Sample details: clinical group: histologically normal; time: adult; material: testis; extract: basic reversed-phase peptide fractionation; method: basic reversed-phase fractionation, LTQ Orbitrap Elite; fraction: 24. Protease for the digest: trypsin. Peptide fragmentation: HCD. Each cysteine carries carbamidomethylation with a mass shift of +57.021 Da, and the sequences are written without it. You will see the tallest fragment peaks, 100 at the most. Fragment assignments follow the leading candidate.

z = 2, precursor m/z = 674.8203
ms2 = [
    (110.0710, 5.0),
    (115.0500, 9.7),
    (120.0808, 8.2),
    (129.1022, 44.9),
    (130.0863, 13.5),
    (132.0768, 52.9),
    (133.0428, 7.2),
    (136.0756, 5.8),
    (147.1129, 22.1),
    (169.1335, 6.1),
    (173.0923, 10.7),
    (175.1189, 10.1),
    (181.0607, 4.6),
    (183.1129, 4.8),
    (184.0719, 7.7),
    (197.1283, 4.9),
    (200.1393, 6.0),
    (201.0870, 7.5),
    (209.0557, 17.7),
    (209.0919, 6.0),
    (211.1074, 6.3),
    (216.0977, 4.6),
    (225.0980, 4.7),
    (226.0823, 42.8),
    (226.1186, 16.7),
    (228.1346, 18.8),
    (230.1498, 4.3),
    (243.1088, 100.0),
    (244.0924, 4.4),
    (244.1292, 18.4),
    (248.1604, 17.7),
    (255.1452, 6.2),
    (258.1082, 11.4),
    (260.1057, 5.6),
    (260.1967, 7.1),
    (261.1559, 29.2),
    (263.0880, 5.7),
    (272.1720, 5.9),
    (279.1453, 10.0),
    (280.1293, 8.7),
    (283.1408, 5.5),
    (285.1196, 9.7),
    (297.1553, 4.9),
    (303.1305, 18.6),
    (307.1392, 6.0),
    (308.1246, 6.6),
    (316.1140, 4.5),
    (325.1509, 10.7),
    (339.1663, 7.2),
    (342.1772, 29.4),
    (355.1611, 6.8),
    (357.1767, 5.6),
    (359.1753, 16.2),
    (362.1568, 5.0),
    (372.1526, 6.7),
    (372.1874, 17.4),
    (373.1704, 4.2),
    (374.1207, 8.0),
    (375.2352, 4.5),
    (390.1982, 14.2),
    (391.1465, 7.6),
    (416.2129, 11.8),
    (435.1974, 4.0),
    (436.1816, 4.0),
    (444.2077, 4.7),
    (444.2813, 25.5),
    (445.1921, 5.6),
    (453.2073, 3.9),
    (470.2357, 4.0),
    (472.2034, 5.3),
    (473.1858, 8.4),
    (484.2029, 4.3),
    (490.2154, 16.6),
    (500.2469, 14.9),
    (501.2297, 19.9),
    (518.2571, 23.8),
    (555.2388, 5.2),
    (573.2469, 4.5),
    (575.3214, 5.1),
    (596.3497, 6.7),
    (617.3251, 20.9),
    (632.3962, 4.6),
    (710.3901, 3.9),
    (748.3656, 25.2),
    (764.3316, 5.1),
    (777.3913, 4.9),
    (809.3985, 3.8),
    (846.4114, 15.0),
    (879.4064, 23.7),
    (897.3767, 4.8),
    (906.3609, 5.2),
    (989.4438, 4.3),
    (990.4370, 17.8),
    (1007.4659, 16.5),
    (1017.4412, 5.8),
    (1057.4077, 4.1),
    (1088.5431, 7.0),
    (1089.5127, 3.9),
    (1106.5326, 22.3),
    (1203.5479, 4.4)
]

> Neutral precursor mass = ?
1347.626 Da, calculated as (m/z − 1.00728) × 2.

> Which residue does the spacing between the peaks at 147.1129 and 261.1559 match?
Between the peaks lies a gap of 114.0430, matching asparagine (N), for which the residue mass is 114.0429.

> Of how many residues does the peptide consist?
The peptide is 11 residues long.

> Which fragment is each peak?
y1 +K at 147.1129 | y2 +N at 261.1559 | y3 +E at 390.1982 | y4 +Q at 518.2571 | y5 +V at 617.3251 | y6 +M at 748.3656 | y7 +M at 879.4064 | y8 +Q at 1007.4659 | y9 +V at 1106.5326 | b2 +NQ at 243.1088 | b3 +V at 342.1772 | b4 +Q at 470.2357 | y1-H2O at 129.1022 | y1-NH3 at 130.0863 | y2-NH3 at 244.1292 | y3-H2O at 372.1874 | y3-NH3 at 373.1704 | y4-H2O at 500.2469 | y4-NH3 at 501.2297 | y8-NH3 at 990.4370 | y9-NH3 at 1089.5127 | b2-H2O at 225.0980 | b2-NH3 at 226.0823 | b3-NH3 at 325.1509 | b4-NH3 at 453.2073 | int. QV-CO at 200.1393 | int. EN-CO at 216.0977 | int. QV at 228.1346 | int. EN at 244.0924 | int. QE at 258.1082 | int. QM at 260.1057 | int. MM at 263.0880 | int. VQE-H2O at 339.1663 | int. VQE at 357.1767 | int. VQM at 359.1753 | int. MMV at 362.1568 | int. QEN at 372.1526 | int. QMM at 391.1465 | int. VQMM at 490.2154

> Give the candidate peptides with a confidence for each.
* NQVQMMVQENK 99%